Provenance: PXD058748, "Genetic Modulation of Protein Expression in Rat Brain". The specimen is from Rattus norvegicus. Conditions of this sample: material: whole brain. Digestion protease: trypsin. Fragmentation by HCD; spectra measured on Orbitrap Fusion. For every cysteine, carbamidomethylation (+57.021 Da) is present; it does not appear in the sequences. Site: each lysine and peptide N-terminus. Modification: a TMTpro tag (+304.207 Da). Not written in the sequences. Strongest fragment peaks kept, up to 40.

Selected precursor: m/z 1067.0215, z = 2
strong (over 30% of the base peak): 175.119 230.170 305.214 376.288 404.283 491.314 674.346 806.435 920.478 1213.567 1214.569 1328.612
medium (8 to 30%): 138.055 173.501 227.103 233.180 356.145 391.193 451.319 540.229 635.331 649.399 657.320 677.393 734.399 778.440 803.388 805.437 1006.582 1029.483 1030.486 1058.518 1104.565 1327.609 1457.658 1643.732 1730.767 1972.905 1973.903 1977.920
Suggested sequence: VSWENPSPEEPSVSER 99%
Precursor mass error: -2.9 ppm; Cleavages seen: 10 of 15
Annotation: 175.119 y1; 227.103 int. PE; 305.214 whole tag; 356.145 int. PEE; 376.288 a1; 391.193 y3; 404.283 b1; 491.314 b2; 540.229 int. PSPEE; 649.399 a3; 657.320 y6-17; 674.346 y6; 677.393 b3; 778.440 a4; 803.388 y7; 806.435 b4; 920.478 b5; 1029.483 y9; 1030.486 y9 13C; 1058.518 p-17(2+); 1104.565 b7; 1213.567 y11; 1214.569 y11 13C; 1327.609 y12